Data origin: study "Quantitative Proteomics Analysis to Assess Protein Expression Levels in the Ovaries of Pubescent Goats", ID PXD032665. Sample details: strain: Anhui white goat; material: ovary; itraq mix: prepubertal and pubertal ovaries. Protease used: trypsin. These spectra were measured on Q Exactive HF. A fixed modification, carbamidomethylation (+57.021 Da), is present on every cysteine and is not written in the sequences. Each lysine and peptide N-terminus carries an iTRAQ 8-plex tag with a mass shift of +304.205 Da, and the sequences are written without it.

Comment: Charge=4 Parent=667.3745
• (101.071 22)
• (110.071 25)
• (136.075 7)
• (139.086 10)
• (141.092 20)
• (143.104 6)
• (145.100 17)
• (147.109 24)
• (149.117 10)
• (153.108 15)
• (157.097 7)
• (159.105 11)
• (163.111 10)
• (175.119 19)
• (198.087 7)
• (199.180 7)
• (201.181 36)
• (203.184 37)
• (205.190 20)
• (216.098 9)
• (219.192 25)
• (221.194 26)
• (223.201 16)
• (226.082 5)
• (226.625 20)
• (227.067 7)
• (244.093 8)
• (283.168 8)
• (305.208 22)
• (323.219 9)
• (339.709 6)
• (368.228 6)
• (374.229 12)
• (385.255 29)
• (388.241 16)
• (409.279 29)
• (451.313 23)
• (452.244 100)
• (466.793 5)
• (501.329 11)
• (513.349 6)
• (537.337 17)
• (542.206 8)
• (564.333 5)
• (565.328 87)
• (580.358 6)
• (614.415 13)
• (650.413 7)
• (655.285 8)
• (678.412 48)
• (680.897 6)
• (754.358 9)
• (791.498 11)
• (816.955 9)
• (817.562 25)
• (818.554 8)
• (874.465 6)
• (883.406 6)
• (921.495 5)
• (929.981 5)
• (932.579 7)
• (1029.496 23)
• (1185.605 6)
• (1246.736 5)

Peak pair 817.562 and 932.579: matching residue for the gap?
Delta = 115.017; match: aspartate (D) (residue mass 115.027).

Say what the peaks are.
{"175.119": "y1", "385.255": "y3", "817.562": "y4", "409.279": "y4²⁺", "932.579": "y5", "466.793": "y5²⁺", "1246.736": "y8", "680.897": "y9²⁺", "816.955": "y12²⁺", "874.465": "y13²⁺", "452.244": "b1", "565.328": "b2", "678.412": "b3", "791.498": "b4", "368.228": "y3-NH3", "929.981": "y14-NH3²⁺", "501.329": "b2-CH4SO", "614.415": "b3-CH4SO", "537.337": "a2", "650.413": "a3", "198.087": "internal SQ-H2O", "216.098": "internal SQ", "244.093": "internal QD", "101.071": "imm(Q)"}

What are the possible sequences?
M(ox)ILIQDGSQNTNVDKPLR
Match probability: 99%